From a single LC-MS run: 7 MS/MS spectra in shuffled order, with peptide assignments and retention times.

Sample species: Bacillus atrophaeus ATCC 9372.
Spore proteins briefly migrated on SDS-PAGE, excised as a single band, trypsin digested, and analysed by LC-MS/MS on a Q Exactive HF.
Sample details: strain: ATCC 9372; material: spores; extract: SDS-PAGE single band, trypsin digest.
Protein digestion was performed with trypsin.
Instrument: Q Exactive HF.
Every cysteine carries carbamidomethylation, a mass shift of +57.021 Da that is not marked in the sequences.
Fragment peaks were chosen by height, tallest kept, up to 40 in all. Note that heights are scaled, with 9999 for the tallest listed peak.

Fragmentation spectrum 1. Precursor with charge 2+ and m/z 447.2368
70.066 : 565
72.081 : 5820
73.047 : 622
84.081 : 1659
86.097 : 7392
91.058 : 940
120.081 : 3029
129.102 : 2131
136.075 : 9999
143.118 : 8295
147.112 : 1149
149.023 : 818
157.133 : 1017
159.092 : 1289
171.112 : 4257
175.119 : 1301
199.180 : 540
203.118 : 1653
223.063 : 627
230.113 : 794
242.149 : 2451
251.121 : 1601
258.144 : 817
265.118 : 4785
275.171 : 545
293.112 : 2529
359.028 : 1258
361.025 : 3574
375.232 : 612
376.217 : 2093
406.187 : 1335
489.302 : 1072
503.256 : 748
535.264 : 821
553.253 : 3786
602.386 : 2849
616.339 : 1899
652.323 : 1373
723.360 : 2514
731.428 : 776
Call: AVAVFACR - almost certain, 99%
Matched peaks: 175.119 (y(1)), 406.187 (y(3)), 553.253 (y(4)), 652.323 (y(5)), 723.360 (y(6)), 171.112 (b(2)), 242.149 (b(3)), 143.118 (a(2)), 72.081 (immonium V), 120.081 (immonium F)
Probable co-eluting peptide: YELLTQK (2+, m/z 447.75): 147.112 (y(1)), 275.171 (y(2)), 293.112 (b(2)), 376.217 (y(3)), 489.302 (y(4)), 602.386 (y(5)), 731.428 (y(6))
Elution time: 52.9 minutes

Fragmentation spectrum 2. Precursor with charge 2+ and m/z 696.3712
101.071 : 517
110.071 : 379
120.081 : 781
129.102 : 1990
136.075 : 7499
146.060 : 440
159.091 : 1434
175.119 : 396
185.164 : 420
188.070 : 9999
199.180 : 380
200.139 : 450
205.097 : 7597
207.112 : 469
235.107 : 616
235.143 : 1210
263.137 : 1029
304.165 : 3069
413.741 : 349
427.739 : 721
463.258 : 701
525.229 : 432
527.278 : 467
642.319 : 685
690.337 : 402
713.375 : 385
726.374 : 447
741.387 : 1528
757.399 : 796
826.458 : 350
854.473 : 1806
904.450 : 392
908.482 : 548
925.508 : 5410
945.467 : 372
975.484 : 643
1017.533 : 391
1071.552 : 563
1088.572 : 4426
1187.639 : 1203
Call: AKQAGGEVLAYVW - almost certain, 99%
Matched peaks: 205.097 (y(1)), 304.165 (y(2)), 200.139 (b(2)), 642.319 (b(7)), 741.387 (b(8)), 854.473 (b(9)), 427.739 (b(9) 2+), 925.508 (b(10)), 463.258 (b(10) 2+), 1088.572 (b(11)), 1187.639 (b(12)), 975.484 (y(9)-H2O), 908.482 (b(10)-NH3), 1071.552 (b(11)-NH3), 207.112 (int AY-CO), 235.107 (int AY), 235.143 (int YV-CO), 263.137 (int YV), 101.071 (immonium Q), 136.075 (immonium Y), 159.091 (immonium W)
Elution time: 103.7 minutes

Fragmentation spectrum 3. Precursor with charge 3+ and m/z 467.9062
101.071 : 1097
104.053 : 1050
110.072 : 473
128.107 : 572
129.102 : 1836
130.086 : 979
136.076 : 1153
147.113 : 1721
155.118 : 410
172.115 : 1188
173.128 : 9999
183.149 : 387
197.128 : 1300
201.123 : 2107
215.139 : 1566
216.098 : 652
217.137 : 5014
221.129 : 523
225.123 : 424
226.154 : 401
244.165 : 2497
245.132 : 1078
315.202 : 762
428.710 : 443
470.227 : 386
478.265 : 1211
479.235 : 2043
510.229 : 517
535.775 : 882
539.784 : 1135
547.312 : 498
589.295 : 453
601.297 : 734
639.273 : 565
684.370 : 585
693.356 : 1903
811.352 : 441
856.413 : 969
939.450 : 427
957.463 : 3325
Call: TVMITGDHVETAK - almost certain, 99%
Matched peaks: 147.113 (y(1)), 547.312 (y(5)), 684.370 (y(6)), 856.413 (y(8)), 428.710 (y(8) 2+), 957.463 (y(9)), 479.235 (y(9) 2+), 535.775 (y(10) 2+), 601.297 (y(11) 2+), 201.123 (b(2)), 129.102 (y(1)-H2O), 130.086 (y(1)-NH3), 939.450 (y(9)-H2O), 470.227 (y(9)-H2O 2+), 173.128 (a(2)), 197.128 (int IT-H2O), 215.139 (int IT), 217.137 (int MI-CO), 245.132 (int MI), 104.053 (immonium M), 110.072 (immonium H)
Elution time: 42.4 minutes

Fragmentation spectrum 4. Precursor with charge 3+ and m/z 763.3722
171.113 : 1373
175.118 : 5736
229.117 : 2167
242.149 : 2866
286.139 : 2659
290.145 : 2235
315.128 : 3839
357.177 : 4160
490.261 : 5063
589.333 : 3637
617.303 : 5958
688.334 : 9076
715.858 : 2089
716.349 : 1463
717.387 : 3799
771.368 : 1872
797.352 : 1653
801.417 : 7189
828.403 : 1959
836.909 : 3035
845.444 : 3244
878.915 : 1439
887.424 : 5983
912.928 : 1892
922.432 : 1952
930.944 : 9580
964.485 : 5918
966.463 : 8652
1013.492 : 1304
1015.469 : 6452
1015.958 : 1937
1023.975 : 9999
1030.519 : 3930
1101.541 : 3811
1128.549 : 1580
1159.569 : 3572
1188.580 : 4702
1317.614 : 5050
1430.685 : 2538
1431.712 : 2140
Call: AGIDASTNQLESHYLAGGNVDR - almost certain, 99%
Matched peaks: 175.118 (y(1)), 290.145 (y(2)), 617.303 (y(6)), 688.334 (y(7)), 801.417 (y(8)), 964.485 (y(9)), 1101.541 (y(10)), 1188.580 (y(11)), 1317.614 (y(12)), 1430.685 (y(13)), 715.858 (y(13) 2+), 836.909 (y(15) 2+), 887.424 (y(16) 2+), 930.944 (y(17) 2+), 966.463 (y(18) 2+), 1023.975 (y(19) 2+), 242.149 (b(3)), 357.177 (b(4)), 771.368 (y(14)-NH3 2+), 828.403 (y(15)-NH3 2+), 878.915 (y(16)-NH3 2+), 922.432 (y(17)-NH3 2+), 1015.469 (y(19)-NH3 2+), 171.113 (int GI), 229.117 (int ID), 286.139 (int GID)
Probable co-eluting peptide: MKEPTLDEAIEGQQQVTVDR (3+, m/z 763.05): 490.261 (y(4)), 589.333 (y(5)), 717.387 (y(6)), 845.444 (y(7)), 1030.519 (y(9)), 1159.569 (y(10))
Elution time: 78.8 minutes

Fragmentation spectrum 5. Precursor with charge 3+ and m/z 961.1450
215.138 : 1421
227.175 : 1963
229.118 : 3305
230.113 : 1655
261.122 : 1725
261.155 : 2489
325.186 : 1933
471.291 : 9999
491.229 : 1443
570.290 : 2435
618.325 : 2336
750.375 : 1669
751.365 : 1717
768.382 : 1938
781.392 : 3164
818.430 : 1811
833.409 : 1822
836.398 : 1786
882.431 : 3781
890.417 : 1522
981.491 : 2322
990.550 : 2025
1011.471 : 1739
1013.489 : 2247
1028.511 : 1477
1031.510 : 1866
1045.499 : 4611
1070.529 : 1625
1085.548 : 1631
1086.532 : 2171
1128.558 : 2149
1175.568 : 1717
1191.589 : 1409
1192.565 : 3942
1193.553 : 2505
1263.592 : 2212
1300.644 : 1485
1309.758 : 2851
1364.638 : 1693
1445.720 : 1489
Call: VELNNPTPYFTQLTAFYTYM[+15.9949]PINK - almost certain, 99%
Matched peaks: 261.155 (y(2)), 471.291 (y(4)), 618.325 (y(5)), 781.392 (y(6)), 882.431 (y(7)), 1045.499 (y(8)), 1192.565 (y(9)), 1263.592 (y(10)), 1364.638 (y(11)), 229.118 (b(2)), 570.290 (b(5)), 768.382 (b(7)), 1028.511 (b(9)), 1175.568 (b(10)), 1300.644 (y(11)-CH4SO), 750.375 (b(7)-H2O), 751.365 (b(7)-NH3), 1011.471 (b(9)-NH3), 215.138 (int LT), 230.113 (int TQ), 261.122 (int PY), 325.186 (int PIN)
Elution time: 118.0 minutes

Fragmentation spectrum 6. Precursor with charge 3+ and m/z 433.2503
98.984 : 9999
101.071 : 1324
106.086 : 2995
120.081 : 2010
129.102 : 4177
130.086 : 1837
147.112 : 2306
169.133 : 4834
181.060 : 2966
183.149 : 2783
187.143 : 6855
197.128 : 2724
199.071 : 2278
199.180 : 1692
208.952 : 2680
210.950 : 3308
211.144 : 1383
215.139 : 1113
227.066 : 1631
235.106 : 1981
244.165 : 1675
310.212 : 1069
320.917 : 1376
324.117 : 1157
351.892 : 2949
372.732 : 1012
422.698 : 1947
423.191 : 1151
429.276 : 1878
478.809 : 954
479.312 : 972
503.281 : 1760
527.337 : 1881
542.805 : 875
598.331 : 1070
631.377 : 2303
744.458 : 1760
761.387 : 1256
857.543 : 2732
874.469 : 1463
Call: EDPVLIKNLEK - almost certain, 99%
Matched peaks: 147.112 (y(1)), 503.281 (y(4)), 631.377 (y(5)), 744.458 (y(6)), 372.732 (y(6) 2+), 857.543 (y(7)), 429.276 (y(7) 2+), 478.809 (y(8) 2+), 527.337 (y(9) 2+), 351.892 (y(9) 3+), 129.102 (y(1)-H2O), 130.086 (y(1)-NH3), 227.066 (b(2)-H2O), 324.117 (b(3)-H2O), 310.212 (int PVL), 479.312 (y(8) 2+ isotope)
Elution time: 66.2 minutes

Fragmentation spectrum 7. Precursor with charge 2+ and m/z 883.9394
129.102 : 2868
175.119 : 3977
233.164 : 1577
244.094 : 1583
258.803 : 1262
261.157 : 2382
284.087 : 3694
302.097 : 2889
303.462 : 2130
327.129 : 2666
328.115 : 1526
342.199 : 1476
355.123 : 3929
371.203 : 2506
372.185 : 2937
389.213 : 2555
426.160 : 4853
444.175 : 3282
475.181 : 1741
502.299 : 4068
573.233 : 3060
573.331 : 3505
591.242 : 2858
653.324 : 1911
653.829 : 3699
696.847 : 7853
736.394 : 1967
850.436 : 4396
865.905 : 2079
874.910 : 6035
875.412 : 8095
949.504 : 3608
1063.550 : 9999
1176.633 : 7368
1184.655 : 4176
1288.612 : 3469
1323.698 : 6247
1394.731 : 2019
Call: EGDAAFINVNYAIQNK - almost certain, 99%
Matched peaks: 261.157 (y(2)), 389.213 (y(3)), 502.299 (y(4)), 573.331 (y(5)), 736.394 (y(6)), 850.436 (y(7)), 949.504 (y(8)), 1063.550 (y(9)), 1176.633 (y(10)), 1323.698 (y(11)), 1394.731 (y(12)), 302.097 (b(3)), 444.175 (b(5)), 591.242 (b(6)), 129.102 (y(1)-H2O), 371.203 (y(3)-H2O), 372.185 (y(3)-NH3), 284.087 (b(3)-H2O), 355.123 (b(4)-H2O), 426.160 (b(5)-H2O), 573.233 (b(6)-H2O), 875.412 (precursor-NH3 2+), 244.094 (int GDA)
Elution time: 96.9 minutes